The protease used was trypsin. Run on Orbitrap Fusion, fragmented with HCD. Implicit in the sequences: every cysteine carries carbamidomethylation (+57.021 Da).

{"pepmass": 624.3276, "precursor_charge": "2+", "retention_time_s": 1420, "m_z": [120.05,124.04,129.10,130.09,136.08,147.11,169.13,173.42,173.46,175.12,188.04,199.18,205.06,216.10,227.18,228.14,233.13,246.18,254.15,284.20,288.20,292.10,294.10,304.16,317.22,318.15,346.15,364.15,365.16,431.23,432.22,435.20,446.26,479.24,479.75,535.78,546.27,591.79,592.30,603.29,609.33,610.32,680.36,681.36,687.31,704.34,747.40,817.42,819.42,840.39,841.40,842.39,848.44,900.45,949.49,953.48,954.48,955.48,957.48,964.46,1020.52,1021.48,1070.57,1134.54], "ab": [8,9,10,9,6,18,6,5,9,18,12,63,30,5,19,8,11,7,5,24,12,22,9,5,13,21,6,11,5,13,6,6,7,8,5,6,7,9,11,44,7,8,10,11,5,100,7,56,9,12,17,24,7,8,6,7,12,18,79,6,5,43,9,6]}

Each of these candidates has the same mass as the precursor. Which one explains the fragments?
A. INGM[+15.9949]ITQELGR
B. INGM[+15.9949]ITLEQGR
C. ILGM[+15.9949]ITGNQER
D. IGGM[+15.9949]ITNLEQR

Option C.

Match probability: 99%
Assigned peaks: y1 +R 175.12; y2 +E 304.16; y3 +Q 432.22; y4 +N 546.27; y5 +G 603.29; y6 +T 704.34; y7 +I 817.42; y8 +M[+15.9949] 964.46; y9 +G 1021.48; b2 +IL 227.18; b3 +G 284.20; b4 +M[+15.9949] 431.23; y6-NH3 687.31; y9-CH4SO 957.48; y10-CH4SO 1070.57; a2 199.18; internal GM[+15.9949] 205.06; internal LGM[+15.9949] 318.15